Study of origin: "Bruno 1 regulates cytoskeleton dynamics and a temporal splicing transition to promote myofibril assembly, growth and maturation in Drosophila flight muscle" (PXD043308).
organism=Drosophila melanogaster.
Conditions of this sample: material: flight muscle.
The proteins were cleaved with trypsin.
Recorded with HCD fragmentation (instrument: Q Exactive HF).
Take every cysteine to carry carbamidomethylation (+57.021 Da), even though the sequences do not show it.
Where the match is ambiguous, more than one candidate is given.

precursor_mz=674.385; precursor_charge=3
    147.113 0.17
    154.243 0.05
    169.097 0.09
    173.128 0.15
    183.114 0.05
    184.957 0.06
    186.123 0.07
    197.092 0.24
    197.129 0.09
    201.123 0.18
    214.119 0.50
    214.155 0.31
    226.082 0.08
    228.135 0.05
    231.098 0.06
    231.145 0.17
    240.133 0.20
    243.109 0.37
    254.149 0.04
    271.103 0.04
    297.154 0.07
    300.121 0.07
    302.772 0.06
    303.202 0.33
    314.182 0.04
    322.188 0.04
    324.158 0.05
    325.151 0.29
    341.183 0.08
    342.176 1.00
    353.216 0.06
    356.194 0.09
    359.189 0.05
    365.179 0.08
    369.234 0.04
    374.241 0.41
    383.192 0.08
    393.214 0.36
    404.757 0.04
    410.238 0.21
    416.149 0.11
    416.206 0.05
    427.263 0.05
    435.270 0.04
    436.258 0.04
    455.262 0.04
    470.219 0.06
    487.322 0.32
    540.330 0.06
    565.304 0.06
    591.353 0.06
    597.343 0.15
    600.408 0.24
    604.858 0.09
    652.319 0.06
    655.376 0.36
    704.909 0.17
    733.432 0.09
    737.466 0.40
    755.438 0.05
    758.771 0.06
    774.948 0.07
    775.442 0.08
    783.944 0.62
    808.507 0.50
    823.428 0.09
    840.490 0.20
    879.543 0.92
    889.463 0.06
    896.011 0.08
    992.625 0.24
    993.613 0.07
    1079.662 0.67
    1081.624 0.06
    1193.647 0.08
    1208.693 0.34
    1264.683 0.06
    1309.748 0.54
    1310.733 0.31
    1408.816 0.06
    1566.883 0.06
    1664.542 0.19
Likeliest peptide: VNQIGTVTESIAAHLLAK[Formyl]K
ID confidence: 90%
Molecular formula: C89H153N25O28
Monoisotopic mass: 2020.1317 Da
Explained intensity: 72%
Cleavages seen: 17 of 18
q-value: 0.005
Protein match: Enolase (Eno, P15007)
Taxon: Drosophila melanogaster
Stretches of unproven order: V1-N2
Marked peaks: 147.113 = y1; 173.128 = TV-28 internal; 183.114 = TV-18 internal; 186.123 = a2; 197.092 = b2-17; 201.123 = TV internal; 214.119 = b2; 228.135 = AK[Formyl] internal; 231.098 = TE internal; 243.109 = NQ internal; 303.202 = y2; 314.182 = a3; 322.188 = AHL internal; 325.151 = b3-17; 342.176 = b3; 356.194 = NQI internal; 369.234 = y6^2; 374.241 = y3; 404.757 = y7^2; 427.263 = a4; 435.270 = AHLL internal; 455.262 = b4; 487.322 = y4; 540.330 = y10^2; 600.408 = y5; 604.858 = y11^2; 655.376 = y12^2; 704.909 = y13^2; 737.466 = y6; 755.438 = y14^2; 774.948 = y15-18^2; 775.442 = y15-17^2; 783.944 = y15^2; 808.507 = y7; 840.490 = y16^2; 879.543 = y8; 896.011 = y17-17^2; 992.625 = y9; 1079.662 = y10; 1208.693 = y11; 1309.748 = y12; 1408.816 = y13; 1566.883 = y15